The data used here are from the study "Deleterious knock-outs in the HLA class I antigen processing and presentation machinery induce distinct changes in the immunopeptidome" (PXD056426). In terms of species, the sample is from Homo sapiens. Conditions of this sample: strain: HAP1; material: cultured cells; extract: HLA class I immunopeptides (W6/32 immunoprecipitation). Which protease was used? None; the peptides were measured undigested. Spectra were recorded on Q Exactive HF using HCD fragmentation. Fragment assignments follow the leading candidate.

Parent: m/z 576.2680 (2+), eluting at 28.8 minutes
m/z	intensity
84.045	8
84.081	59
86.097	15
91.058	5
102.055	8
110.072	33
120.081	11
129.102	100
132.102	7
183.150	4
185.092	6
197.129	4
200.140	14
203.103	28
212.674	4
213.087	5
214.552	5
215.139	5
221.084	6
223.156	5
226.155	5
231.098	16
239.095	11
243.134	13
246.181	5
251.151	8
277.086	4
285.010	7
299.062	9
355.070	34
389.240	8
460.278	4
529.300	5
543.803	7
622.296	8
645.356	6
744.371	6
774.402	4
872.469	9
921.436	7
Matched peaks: {"132.102": "y1", "389.240": "y3", "460.278": "y4", "645.356": "y6", "774.402": "y7", "921.436": "y8", "231.098": "b2", "243.134": "y2-H2O", "213.087": "b2-H2O", "203.103": "a2", "84.045": "imm E-H2O", "84.081": "imm K-NH3", "86.097": "imm L/I", "102.055": "imm E"}
Best match: TEM(ox)EGQAKEL (confident, 99%)
Modifications: oxidation on M3 | Theoretical neutral mass: 1150.5176 Da | Precursor mass error: +3.3 ppm | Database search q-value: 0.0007 | Neutral mass: 1150.521 Da | Residues the ladder does not order: T1-E2, G5-Q6, K8-E9